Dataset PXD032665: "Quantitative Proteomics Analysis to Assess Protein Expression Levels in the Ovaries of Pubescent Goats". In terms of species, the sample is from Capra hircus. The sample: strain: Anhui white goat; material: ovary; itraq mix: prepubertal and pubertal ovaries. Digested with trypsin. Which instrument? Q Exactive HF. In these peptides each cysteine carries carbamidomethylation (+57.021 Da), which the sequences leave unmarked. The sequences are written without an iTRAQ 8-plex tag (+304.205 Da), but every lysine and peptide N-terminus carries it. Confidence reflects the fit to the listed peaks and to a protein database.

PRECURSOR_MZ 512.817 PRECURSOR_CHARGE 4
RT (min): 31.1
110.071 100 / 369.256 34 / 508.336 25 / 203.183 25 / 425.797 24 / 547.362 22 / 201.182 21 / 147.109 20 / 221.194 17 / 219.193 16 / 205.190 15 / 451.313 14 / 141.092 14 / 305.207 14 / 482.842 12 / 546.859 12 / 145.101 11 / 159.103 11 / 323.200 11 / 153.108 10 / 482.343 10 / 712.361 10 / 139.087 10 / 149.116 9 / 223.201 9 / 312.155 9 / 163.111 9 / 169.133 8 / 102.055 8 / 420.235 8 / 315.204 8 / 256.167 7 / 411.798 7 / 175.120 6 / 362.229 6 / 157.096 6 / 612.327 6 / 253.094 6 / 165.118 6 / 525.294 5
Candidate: KLLEPVDHGK
Estimated probability: 0.99
Also possible: -
Mods: only the fixed ones | Theoretical neutral mass: 2047.2558 Da | Matched intensity: 47% | Bond coverage: 7 of 9 | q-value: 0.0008 | Observed mass: 2047.239 Da | Order taken from the database: P5-D7
Annotated peaks: imm(H) at 110.07 | b1++ at 369.26 | y2 at 508.34 | b2++ at 425.80 | y1 at 451.31 | intact tag at 305.21 | b3++ M+1 at 482.84 | b4++ at 546.86 | y3++ at 323.20 | b3++ at 482.34 | internal PVD at 312.16 | imm(E) at 102.06